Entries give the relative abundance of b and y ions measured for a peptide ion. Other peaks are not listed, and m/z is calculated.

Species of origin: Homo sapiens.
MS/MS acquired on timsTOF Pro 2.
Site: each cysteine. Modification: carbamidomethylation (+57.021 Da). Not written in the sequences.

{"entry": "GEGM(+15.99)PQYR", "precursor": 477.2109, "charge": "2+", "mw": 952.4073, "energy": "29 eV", "peak_mz": [244.093,338.182,391.128,466.241,563.294,710.329,767.350], "ab": [76,92,100,9,96,53,80], "annotation": ["b3","y2","b4","y3","y4","y5","y6"]}

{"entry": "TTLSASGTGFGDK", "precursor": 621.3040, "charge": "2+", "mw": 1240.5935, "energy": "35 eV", "peak_mz": [262.140,466.230,523.251,624.299,681.320,719.357,768.352,839.389,926.421,1039.505], "ab": [100,55,67,27,80,50,35,74,52,46], "annotation": ["y2","y4","y5","y6","y7","b8","y8","y9","y10","y11"]}

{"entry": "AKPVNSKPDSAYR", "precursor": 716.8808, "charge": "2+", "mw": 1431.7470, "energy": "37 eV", "peak_mz": [297.192,496.251,510.303,708.331,725.430,836.426,923.458,937.510,1037.501,1136.569,1233.622], "ab": [52,80,64,100,59,59,39,46,8,19,35], "annotation": ["b3","y4","b5","y6","b7","y7","y8","b9","y9","y10","y11"]}

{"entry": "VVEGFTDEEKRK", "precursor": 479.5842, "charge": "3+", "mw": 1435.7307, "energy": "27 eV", "peak_mz": [303.214,431.309,453.238,526.772,555.283,619.804,669.338,689.394,804.421,905.469,1052.537,1109.559,1238.601], "ab": [27,12,4,91,62,100,50,32,44,50,35,14,30], "annotation": ["y2","y3","y7²⁺","y8²⁺","y9²⁺","y10²⁺","y11²⁺","y5","y6","y7","y8","y9","y10"]}

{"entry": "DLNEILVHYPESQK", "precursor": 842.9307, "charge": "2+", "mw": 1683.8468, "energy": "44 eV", "peak_mz": [229.118,343.161,362.203,472.204,491.246,585.288,588.299,698.372,751.362,797.440,888.421,934.499,987.489,1097.563,1100.573,1194.615,1213.658,1323.658,1342.700,1410.690,1456.743], "ab": [51,41,64,95,45,65,28,47,69,17,50,37,65,27,100,15,91,30,40,45,30], "annotation": ["b2","b3","y3","b4","y4","b5","y5","b6","y6","b7","y7","b8","y8","b9","y9","b10","y10","b11","y11","b12","y12"]}

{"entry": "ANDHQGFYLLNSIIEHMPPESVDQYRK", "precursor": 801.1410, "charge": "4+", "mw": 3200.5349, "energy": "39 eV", "peak_mz": [303.214,355.185,404.719,438.173,448.235,466.277,467.196,523.738,561.283,566.232,580.280,594.336,609.809,623.253,637.302,675.330,680.818,709.363,737.360,743.859,770.322,808.380,808.431,858.423,864.922,895.463,921.464,926.952,933.385,964.980,992.473,1022.002,1024.506,1046.469,1078.544,1121.559,1135.086,1154.047,1159.553,1197.563,1216.618,1218.611,1304.610,1349.652,1360.628,1473.712,1486.711], "ab": [31,48,40,22,62,8,37,60,53,43,45,66,98,4,53,51,39,41,45,41,35,100,25,57,44,37,42,27,89,73,29,42,20,87,9,24,30,27,21,25,35,36,33,20,18,14,33], "annotation": ["y2","y5²⁺","y6²⁺","b4","y7²⁺","y3","b8²⁺","b9²⁺","y9²⁺","b5","b10²⁺","y4","y10²⁺","b6","b11²⁺","y11²⁺","b12²⁺","y5","b13²⁺","y12²⁺","b7","y13²⁺","y6","b15²⁺","y14²⁺","y7","y15²⁺","b16²⁺","b8","y16²⁺","b17²⁺","y17²⁺","y8","b9","y18²⁺","y9","y19²⁺","b20²⁺","b10","b21²⁺","y20²⁺","y10","b23²⁺","y11","b12","b13","y12"]}

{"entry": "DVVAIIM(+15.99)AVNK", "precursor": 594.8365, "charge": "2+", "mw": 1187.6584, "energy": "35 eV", "peak_mz": [314.171,360.224,385.208,578.297,691.381,804.465,875.502,974.570], "ab": [100,86,87,35,78,33,69,16], "annotation": ["b3","y3","b4","y5","y6","y7","y8","y9"]}

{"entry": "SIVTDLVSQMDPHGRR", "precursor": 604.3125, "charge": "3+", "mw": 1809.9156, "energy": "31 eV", "peak_mz": [311.680,369.194,542.259,591.793,622.353,648.336,705.849,756.373,805.907,996.479,1083.511], "ab": [68,59,54,45,55,63,49,94,100,35,15], "annotation": ["y5²⁺","y6²⁺","y9²⁺","y10²⁺","y5","y11²⁺","y12²⁺","y13²⁺","y14²⁺","y8","y9"]}

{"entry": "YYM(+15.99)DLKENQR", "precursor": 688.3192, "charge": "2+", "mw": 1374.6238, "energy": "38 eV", "peak_mz": [417.220,546.263,589.196,674.358,787.442,902.469,1049.504,1212.568], "ab": [49,95,100,49,31,97,42,45], "annotation": ["y3","y4","b4","y5","y6","y7","y8","y9"]}

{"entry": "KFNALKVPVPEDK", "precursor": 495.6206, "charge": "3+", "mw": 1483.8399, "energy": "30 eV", "peak_mz": [262.140,342.682,390.214,391.182,401.253,461.251,488.235,499.313,574.335,587.304,669.874,678.880,684.356,702.430,783.425,801.498,911.520,997.619], "ab": [33,54,41,35,61,28,100,56,17,10,38,37,99,60,14,56,32,28], "annotation": ["y2","y6²⁺","b3","y3","b7²⁺","b4","y4","b9²⁺","b5","y5","b12²⁺","y12²⁺","y6","b6","y7","b7","y8","b9"]}

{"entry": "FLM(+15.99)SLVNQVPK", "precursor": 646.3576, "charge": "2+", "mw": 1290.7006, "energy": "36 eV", "peak_mz": [408.195,471.293,495.227,585.336,608.311,684.404,707.380,797.488,821.423,884.520,1031.555,1048.550], "ab": [100,88,75,77,85,79,12,81,34,82,73,10], "annotation": ["b3","y4","b4","y5","b5","y6","b6","y7","b7","y8","y9","b9"]}

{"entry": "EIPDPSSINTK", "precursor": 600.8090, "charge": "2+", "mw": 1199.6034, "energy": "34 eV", "peak_mz": [362.203,475.287,562.320,649.352,746.404,861.431,958.484,1071.568], "ab": [52,46,57,77,72,43,100,26], "annotation": ["y3","y4","y5","y6","y7","y8","y9","y10"]}

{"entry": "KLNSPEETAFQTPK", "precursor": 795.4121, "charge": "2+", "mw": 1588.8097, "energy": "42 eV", "peak_mz": [242.186,244.166,345.213,356.229,443.261,540.314,691.377,792.425,798.399,970.484,1050.510,1117.552,1147.563,1234.595,1245.611,1346.659,1348.638,1461.722], "ab": [100,64,79,63,87,69,44,53,75,34,27,80,42,27,58,39,22,33], "annotation": ["b2","y2","y3","b3","b4","b5","y6","y7","b7","b9","y9","b10","y10","y11","b11","b12","y12","y13"]}

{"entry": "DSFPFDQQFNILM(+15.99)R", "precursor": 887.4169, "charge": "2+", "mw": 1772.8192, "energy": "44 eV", "peak_mz": [350.135,435.238,447.187,548.323,662.365,809.434,837.341,937.492,1065.551,1112.468,1180.578,1226.511,1327.646,1424.699], "ab": [85,75,43,100,67,55,99,25,63,57,33,46,9,68], "annotation": ["b3","y3","b4","y4","y5","y6","b7","y7","y8","b9","y9","b10","y10","y11"]}